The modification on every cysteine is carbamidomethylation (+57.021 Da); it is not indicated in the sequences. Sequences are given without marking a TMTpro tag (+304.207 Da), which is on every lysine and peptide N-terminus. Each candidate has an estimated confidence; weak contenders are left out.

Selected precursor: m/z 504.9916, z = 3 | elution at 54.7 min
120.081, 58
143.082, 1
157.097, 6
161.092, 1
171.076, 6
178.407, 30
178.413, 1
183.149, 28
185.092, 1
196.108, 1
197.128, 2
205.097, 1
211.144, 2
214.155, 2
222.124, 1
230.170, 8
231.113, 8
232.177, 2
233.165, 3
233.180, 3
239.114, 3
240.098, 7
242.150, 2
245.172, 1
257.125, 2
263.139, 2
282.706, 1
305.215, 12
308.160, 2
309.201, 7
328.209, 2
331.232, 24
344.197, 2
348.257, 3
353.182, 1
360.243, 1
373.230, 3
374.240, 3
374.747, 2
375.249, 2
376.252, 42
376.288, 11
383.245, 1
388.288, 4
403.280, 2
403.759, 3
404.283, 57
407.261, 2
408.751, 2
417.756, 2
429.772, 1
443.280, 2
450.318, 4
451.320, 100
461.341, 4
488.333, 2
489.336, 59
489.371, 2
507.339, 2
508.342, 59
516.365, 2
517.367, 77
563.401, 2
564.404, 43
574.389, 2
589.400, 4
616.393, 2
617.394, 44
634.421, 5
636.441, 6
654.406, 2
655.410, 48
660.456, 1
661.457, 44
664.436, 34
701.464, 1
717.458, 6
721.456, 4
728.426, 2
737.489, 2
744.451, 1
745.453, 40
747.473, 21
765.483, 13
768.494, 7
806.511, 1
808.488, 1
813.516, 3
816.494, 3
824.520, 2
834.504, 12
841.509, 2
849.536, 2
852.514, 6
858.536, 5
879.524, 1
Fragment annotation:
  451.320 y(1)
  564.404 y(2)
  282.706 y(2)++
  661.457 y(3)
  331.232 y(3)++
  374.747 y(4)++
  849.536 y(5)
  404.283 b(1)
  517.367 b(2)
  664.436 b(3)
  765.483 b(4)
  852.514 b(5)
  747.473 b(4)-H2O
  834.504 b(5)-H2O
  376.288 a(1)
  489.371 a(2)
  636.441 a(3)
  737.489 a(4)
  824.520 a(5)
  157.097 SP-CO internal
  183.149 PI-CO internal
  185.092 SP internal
  211.144 PI internal
  120.081 imm(F)
  305.215 whole tag
Call: VIFTSPIK (99%)
Modifications: only the fixed ones
Monoisotopic mass: 1511.9572 Da
Mass error: -2.8 ppm
Backbone bonds with an ion: 7 of 7
Protein match: Exosome RNA helicase MTR4 (MTREX, P42285)
Organism: Homo sapiens
Order not fixed by the main ion series: none
Looks chimeric with: AIQQLFGK [z=3] - b(2) 489.336, y(2) 508.342, b(3) 617.394, y(3) 655.410, b(4) 745.453, y(4) 768.494, b(5) 858.536

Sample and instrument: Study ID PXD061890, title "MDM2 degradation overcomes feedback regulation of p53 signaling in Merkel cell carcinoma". The sample material stems from Homo sapiens. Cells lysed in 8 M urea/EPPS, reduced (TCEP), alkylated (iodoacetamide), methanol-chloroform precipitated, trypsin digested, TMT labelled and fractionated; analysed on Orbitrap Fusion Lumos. Digest: trypsin. The fragmentation method was HCD, and the measurements were made on Orbitrap Fusion Lumos.